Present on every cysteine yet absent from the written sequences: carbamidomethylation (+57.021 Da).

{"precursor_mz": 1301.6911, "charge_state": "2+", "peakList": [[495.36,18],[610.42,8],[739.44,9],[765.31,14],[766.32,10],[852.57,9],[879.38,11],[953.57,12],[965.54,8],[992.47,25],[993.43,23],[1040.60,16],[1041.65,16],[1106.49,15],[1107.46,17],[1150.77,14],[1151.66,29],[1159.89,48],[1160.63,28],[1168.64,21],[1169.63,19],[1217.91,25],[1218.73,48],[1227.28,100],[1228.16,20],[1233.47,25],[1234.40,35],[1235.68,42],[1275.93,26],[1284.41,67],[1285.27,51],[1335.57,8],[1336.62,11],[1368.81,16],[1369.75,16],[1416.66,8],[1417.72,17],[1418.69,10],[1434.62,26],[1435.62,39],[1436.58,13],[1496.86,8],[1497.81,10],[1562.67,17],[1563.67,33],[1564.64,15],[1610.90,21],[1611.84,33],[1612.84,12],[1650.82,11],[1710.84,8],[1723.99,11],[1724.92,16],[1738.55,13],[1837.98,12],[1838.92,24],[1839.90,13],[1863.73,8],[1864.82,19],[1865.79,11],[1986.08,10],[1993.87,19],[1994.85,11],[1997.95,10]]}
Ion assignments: 495.36 (y4), 610.42 (y5 +D), 739.44 (y6 +E), 852.57 (y7 +I), 953.57 (y8 +T), 1040.60 (y9 +S), 1168.64 (y10 +Q), 1368.81 (y12 +TV), 1496.86 (y13 +Q), 1610.90 (y14 +N), 1723.99 (y15 +L), 1837.98 (y16 +N), 1159.89 (y20 2+), 765.31 (b6), 879.38 (b7 +N), 992.47 (b8 +L), 1106.49 (b9 +N), 1234.40 (b10 +Q), 1335.57 (b11 +T), 1434.62 (b12 +V), 1562.67 (b13 +Q), 1863.73 (b16 +STI), 1151.66 (y10-NH3), 1416.66 (b12-H2O), 1150.77 (y20-H2O 2+ or y10-H2O), 1169.63 (y10 13C), 1369.75 (y12 13C)
ID: HFGEFFNLNQTVQSTIEDIK(+4)VK(+4) 99%
PTMs: a SILAC label on K20 and a SILAC label on K22; Elemental formula: C118H172[2H]8N30O36; Calculated mass: 2601.3679 Da; Precursor error: -0.1 ppm; Cleavages seen: 14 of 21; Protein match: Interferon-induced GTP-binding protein Mx2 (MX2, P20592); Neutral mass: 2601.368 Da; Residues whose order the peaks leave open: H1-F2, G3-F6, I19-K22

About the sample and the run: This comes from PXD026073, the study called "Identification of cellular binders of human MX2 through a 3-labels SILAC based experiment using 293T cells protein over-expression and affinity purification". Sample species: Homo sapiens. Recorded for this sample: strain: 293T; material: cell lysate; extract: streptavidin affinity purification. Protein digestion was performed with trypsin. MS used: LTQ Orbitrap Velos. Fragment tolerance: 0.5 m/z.